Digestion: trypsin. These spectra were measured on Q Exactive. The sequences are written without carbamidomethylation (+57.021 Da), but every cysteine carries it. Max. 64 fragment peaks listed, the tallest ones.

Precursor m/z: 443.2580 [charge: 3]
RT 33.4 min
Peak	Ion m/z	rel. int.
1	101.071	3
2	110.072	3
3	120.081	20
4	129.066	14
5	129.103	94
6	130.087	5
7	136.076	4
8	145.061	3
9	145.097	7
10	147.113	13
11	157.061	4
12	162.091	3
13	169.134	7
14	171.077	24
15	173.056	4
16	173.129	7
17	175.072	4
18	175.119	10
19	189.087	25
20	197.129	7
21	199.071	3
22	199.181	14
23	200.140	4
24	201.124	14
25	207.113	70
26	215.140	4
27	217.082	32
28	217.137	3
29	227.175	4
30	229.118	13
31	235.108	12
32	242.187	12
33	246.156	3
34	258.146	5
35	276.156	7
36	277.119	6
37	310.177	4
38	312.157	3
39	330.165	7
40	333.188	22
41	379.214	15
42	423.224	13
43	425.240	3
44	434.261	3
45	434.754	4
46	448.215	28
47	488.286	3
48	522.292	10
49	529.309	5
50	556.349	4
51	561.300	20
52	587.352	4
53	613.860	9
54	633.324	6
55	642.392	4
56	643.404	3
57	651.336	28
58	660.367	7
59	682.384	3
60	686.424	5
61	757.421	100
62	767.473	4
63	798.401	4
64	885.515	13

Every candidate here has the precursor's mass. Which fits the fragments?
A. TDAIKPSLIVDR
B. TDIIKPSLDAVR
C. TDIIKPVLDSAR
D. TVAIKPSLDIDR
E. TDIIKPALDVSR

C, i.e. TDIIKPVLDSAR.

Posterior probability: 99%
Interpreted peaks:
y(1) +R: 175.119
y(2) +A: 246.156
y(3) +S: 333.188
y(4) +D: 448.215
y(5) +L: 561.300
y(6) +V: 660.367
y(7) +P: 757.421
y(7)^2: 379.214
y(8) +K: 885.515
y(10)^2 +II: 556.349
y(11)^2 +D: 613.860
b(2) +TD: 217.082
b(3) +I: 330.165
b(7): 767.473
y(8)-H2O^2: 434.261
b(2)-H2O: 199.071
b(3)-H2O: 312.157
b(4)-H2O: 425.240
a(2): 189.087
Another precursor seems to contribute: SFEVFEK, charge 2, m/z 443.22; its peaks: y(1) 147.113, b(2) 235.108, y(2) 276.156, y(3) 423.224, y(4) 522.292, y(5) 651.336, y(6) 798.401